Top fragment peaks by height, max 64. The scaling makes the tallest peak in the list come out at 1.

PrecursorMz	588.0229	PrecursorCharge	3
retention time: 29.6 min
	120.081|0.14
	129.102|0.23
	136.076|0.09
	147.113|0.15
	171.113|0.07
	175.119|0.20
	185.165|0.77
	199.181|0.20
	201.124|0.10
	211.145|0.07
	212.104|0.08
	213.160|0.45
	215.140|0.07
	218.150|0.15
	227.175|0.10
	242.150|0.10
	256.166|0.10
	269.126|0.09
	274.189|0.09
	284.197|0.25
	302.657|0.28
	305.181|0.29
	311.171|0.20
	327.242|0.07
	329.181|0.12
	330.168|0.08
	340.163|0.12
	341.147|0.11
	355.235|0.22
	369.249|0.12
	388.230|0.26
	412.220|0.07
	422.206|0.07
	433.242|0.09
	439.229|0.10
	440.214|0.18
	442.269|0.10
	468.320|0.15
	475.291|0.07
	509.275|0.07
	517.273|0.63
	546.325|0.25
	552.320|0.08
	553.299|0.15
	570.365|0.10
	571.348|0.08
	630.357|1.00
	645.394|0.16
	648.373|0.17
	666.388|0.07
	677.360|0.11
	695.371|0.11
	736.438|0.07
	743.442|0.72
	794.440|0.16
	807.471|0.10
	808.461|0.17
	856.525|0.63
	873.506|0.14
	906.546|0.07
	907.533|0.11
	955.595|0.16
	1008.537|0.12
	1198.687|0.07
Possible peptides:
1) LVAALPNGAVLLLENVR [confident]
Chemical formula: C80H140N22O22
Matched intensity: 59%
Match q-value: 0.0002
Source protein: Phosphoglycerate kinase (LOC100831948, I1HI25)
Protein's organism: Brachypodium distachyon
Neutral mass: 1761.047 Da
Order not fixed by the main ion series: L1-V2, P6-G8
Fragment ions: 630.357 = y5 | 185.165 = a2 | 743.442 = y6 | 517.273 = y4 | 856.525 = y7 | 213.160 = b2 | 388.230 = y3 | 284.197 = b3 | 355.235 = b4 | 175.119 = y1 | 199.181 = internal LL-CO | 955.595 = y8 | 468.320 = b5 | 340.163 = internal PNGA | 807.471 = b9 | 256.166 = internal AAL | 242.150 = internal VAA | 439.229 = internal PNGAV | 227.175 = internal LL | 274.189 = y2 | 269.126 = internal PNG | 212.104 = internal PN | 736.438 = b8 | 211.145 = internal LP | 171.113 = internal VA | 327.242 = a4 | 906.546 = b10

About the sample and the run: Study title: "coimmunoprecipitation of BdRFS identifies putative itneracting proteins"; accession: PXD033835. In terms of species, the sample is from Brachypodium distachyon. Conditions of this sample: material: leaf; health: healthy; extract: co-immunoprecipitation eluate, in-gel trypsin digest. Protease used: trypsin. The spectra come from Q Exactive HF, and fragmentation was by HCD.